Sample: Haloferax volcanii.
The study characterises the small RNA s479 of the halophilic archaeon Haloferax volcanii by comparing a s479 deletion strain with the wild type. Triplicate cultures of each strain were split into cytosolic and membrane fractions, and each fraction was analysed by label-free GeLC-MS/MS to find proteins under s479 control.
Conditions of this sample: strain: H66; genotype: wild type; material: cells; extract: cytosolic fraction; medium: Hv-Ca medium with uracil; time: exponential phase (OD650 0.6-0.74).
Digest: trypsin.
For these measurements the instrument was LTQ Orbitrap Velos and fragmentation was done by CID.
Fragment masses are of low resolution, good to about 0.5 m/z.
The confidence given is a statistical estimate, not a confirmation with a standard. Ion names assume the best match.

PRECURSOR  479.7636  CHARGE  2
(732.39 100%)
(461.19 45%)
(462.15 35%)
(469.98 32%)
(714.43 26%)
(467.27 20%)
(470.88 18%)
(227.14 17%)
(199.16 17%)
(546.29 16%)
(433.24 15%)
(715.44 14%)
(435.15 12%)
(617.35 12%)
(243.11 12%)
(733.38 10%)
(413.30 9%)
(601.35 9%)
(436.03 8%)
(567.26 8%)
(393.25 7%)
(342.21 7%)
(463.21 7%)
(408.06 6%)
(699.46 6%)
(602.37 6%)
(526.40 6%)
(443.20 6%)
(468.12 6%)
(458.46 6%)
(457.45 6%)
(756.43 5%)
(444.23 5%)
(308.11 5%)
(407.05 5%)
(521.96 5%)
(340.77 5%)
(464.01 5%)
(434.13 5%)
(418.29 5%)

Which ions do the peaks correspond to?
732.39	y6
714.43	y6-H2O
227.14	b2
199.16	a2
546.29	y4
433.24	y3
715.44	y6-H2O M+1
617.35	y5
733.38	y6 M+1
413.30	b4
342.21	b3
526.40	b5
756.43	a7
434.13	y3 M+1

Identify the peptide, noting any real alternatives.
LLDALEER, probability 0.99

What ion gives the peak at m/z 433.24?
m/z 433.24 is y3: the last 3 residues (EER), charge 1+.

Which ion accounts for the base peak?
The ion observed at m/z 732.39 is y6. It represents the last 6 residues (DALEER), charge 1+.

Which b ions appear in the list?
b2, b3, b4 and b5.